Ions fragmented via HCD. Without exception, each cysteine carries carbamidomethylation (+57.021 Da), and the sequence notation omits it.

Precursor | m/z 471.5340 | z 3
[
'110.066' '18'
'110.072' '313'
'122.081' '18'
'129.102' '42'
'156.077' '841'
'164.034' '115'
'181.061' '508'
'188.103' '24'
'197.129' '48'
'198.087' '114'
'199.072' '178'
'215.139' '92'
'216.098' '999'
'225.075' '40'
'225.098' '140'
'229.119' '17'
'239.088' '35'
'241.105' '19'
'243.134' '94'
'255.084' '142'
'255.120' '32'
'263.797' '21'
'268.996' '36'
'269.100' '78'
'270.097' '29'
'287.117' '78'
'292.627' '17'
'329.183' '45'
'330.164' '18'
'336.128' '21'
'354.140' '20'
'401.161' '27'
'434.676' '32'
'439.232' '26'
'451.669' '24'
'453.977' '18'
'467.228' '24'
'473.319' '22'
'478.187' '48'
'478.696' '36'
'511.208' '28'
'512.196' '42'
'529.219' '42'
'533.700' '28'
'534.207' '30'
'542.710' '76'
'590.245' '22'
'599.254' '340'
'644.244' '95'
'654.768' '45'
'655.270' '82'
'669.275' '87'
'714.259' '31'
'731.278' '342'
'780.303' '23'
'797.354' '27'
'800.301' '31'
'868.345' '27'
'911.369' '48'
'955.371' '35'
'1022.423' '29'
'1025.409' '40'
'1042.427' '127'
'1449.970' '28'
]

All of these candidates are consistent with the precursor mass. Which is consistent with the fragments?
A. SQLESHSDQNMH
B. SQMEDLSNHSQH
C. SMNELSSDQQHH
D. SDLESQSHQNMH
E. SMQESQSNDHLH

A, sequence SQLESHSDQNMH. A count of matched b and y ions gives 14 for A, 4 for B, 1 for C, 4 for D and 1 for E.

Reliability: near certain, 99%
Peaks accounted for: b2 = 216.098 | y1 = 156.077 | y6 = 731.278 | y10++ = 599.254 | imm H = 110.072 | b2-NH3 = 199.072 | int(SH) = 225.098 | b2-H2O = 198.087 | y5 = 644.244 | int(LE) = 243.134 | int(LE-CO) = 215.139 | y2 = 287.117 | y9++ = 542.710 | y8++ = 478.187 | b3 = 329.183 | y11-NH3++ = 654.768 | y4-NH3 = 512.196 | y4 = 529.219 | y8 = 955.371 | y7++ = 434.676 | y6-NH3 = 714.259 | y9-H2O++ = 533.700 | y4-H2O = 511.208 | y7 = 868.345 | y3 = 401.161 | a2 = 188.103 | int(LESH) = 467.228 | y10-H2O++ = 590.245 | int(ESH-H2O) = 336.128 | int(ESH) = 354.140 | int(LES) = 330.164